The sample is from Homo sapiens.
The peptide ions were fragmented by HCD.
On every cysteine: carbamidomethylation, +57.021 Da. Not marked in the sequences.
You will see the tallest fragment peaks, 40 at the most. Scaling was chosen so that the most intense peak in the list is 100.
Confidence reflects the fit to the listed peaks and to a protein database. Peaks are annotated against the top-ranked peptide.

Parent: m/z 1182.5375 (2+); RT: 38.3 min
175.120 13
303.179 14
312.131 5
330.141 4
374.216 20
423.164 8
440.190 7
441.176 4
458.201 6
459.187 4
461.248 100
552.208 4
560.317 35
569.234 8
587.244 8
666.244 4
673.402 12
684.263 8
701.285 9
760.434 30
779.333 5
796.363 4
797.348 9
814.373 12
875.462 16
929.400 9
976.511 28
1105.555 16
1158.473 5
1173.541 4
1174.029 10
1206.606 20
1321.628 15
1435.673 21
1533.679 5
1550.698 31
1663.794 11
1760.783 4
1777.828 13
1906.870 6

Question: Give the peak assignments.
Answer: 175.120 (y1 +R), 303.179 (y2 +Q), 374.216 (y3 +A), 461.248 (y4 +S), 560.317 (y5 +V), 673.402 (y6 +L), 760.434 (y7 +S), 875.462 (y8 +D), 976.511 (y9 +T), 1105.555 (y10 +E), 1206.606 (y11 +T), 1321.628 (y12 +D), 1435.673 (y13 +N), 1550.698 (y14 +D), 1663.794 (y15 +L), 1777.828 (y16 +N), 1906.870 (y17 +E), 330.141 (b5), 458.201 (b6 +Q), 587.244 (b7 +E), 701.285 (b8 +N), 814.373 (b9 +L), 929.400 (b10 +D), 1158.473 (b12 +ND), 1533.679 (y14-NH3), 312.131 (b5-H2O), 440.190 (b6-H2O), 441.176 (b6-NH3), 569.234 (b7-H2O), 684.263 (b8-NH3), 796.363 (b9-H2O), 797.348 (b9-NH3), 1173.541 (parent-H2O^2), 1174.029 (parent-NH3^2), 459.187 (int(SQEN))

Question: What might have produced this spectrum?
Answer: AGGGSQENLDNDTETDSLVSAQR (prob. 99%)

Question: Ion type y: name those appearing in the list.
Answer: y1, y2, y3, y4, y5, y6, y7, y8, y9, y10, y11, y12, y13, y14, y15, y16 and y17.

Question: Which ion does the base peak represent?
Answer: Assignment for m/z 461.248: y4, i.e. the last 4 residues (SAQR), charge 1+.